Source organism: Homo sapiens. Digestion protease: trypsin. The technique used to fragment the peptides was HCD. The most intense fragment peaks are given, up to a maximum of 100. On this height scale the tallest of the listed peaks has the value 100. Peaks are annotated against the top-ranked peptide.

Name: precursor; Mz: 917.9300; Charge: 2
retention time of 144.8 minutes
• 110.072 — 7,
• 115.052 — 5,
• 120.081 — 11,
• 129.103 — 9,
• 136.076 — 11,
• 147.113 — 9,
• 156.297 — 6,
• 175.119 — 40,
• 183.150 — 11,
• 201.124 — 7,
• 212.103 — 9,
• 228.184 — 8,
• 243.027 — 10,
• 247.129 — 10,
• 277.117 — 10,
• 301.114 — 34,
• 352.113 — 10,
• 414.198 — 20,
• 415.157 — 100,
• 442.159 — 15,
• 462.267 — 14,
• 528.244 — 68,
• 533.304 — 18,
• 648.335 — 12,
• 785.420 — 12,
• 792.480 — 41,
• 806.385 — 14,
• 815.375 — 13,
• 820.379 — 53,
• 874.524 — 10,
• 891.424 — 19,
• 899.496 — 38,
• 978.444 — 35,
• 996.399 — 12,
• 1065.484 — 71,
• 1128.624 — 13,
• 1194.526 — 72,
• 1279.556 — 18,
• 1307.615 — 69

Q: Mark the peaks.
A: y1 +R = 175.119, y4 +SSL = 462.267, y5 +A = 533.304, y6 +D = 648.335, y8 +GD = 820.379, y9 +A = 891.424, y10 +S = 978.444, y11 +S = 1065.484, y12 +E = 1194.526, y13 +L = 1307.615, b1 +(+43.01)-A = 115.052, b4 +GNE = 415.157, b5 +L = 528.244, internal SL = 201.124, internal GNE = 301.114, internal GNEL = 414.198

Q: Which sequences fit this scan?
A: (+43.01)-AGNELLESSAGDDASSLR
Chance of being right: 98%
Not ruled out: none close